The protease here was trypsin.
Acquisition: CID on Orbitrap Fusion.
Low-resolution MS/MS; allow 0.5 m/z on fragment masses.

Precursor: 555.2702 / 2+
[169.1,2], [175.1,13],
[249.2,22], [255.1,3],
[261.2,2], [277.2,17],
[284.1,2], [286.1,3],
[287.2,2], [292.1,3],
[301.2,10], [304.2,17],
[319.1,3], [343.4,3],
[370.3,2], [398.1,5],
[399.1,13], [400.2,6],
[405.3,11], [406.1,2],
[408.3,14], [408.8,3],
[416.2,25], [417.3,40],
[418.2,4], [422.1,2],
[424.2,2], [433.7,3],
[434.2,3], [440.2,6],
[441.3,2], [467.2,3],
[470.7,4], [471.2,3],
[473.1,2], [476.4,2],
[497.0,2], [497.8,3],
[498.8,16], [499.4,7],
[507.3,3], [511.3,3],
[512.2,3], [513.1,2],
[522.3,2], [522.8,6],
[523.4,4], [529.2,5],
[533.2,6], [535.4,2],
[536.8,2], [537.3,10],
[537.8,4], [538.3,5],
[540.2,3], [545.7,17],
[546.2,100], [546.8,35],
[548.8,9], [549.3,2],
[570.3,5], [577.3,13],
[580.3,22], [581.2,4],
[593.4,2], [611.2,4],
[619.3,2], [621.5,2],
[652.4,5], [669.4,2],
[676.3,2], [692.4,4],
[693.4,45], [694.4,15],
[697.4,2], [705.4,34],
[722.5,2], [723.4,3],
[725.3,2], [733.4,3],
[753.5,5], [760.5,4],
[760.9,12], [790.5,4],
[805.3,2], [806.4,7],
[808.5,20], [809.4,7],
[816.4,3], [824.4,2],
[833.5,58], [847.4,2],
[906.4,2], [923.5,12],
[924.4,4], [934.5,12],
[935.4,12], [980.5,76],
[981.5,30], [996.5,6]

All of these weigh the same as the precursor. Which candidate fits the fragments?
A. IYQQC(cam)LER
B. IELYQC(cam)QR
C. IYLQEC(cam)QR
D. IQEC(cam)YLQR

Result: A, IYQQC(cam)LER.

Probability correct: 99%
Ions assigned:
546.2 prec-H2O^2
833.5 y_6
693.4 b_5
417.3 y_3
705.4 y_5
249.2 a_2
304.2 y_2
277.2 b_2
498.8 y_7^2
694.4 b_5 M+1
408.3 y_6-H2O^2
577.3 y_4
175.1 y_1
405.3 b_3
806.4 b_6
533.2 b_4
996.5 y_7
418.2 y_3 M+1
286.1 y_2-H2O
816.4 y_6-NH3
676.3 b_5-NH3
406.1 b_3 M+1